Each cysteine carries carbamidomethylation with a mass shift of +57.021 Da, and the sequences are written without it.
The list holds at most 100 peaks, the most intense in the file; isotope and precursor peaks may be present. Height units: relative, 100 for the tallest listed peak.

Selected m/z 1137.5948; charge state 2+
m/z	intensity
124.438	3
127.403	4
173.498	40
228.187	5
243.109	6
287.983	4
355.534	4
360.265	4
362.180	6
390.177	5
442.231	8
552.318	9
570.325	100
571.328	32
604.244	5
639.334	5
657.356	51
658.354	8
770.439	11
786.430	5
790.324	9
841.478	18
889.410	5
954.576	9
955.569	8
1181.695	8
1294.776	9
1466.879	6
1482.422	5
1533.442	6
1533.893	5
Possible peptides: {"GFGGAMTDATALNILALSPPTQK": "strong"}
Chemical formula: C100H164N26O32S | Calculated mass: 2273.1726 Da | Precursor mass error: +1.1 ppm | Bonds covered: 7 of 22 | Protein match: Lysosomal acid glucosylceramidase (Gba1, P17439) | Location: 99-121 | Neutral mass: 2273.175 Da | Residues whose order the peaks leave open: G1-A5, M6-A11, N13-L15, P19-K23
What each peak is:
- a5, 362.180
- b5, 390.177
- y5-H2O, 552.318
- y5, 570.325
- y5 iso1, 571.328
- y6, 657.356
- y6 iso1, 658.354
- y7, 770.439
- b9-H2O, 790.324
- y8, 841.478
- y11, 1181.695
- y12, 1294.776

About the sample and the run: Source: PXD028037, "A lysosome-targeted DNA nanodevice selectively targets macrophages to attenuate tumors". Biological source: Mus musculus. The protein sample was treated with trypsin for digestion. Spectra from Orbitrap Fusion Lumos, fragmentation method HCD.